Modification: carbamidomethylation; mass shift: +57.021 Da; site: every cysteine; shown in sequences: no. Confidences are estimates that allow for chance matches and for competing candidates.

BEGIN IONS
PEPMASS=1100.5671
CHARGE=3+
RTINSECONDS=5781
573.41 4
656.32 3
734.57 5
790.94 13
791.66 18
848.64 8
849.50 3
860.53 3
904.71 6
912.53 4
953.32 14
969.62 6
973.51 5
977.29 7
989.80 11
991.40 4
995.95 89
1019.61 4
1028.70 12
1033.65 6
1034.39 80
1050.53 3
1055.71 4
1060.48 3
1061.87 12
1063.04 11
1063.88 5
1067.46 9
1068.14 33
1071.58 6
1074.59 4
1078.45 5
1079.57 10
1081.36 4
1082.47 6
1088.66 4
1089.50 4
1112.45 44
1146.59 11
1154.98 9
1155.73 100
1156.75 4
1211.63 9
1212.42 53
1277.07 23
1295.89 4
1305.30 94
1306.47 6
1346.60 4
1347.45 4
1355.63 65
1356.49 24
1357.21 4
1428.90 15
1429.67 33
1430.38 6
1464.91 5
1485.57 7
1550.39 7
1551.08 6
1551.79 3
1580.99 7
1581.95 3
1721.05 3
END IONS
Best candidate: no confident match
Neutral mass: 3298.679 Da

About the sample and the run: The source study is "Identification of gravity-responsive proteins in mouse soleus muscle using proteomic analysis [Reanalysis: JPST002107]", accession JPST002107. Biological source: Mus musculus. Sample details: strain: C57BL/6J; material: soleus muscle; treatment: hypergravity. Protease: trypsin. Instrument used: LTQ Orbitrap Elite. MS2 resolution: low (0.5 m/z tolerance).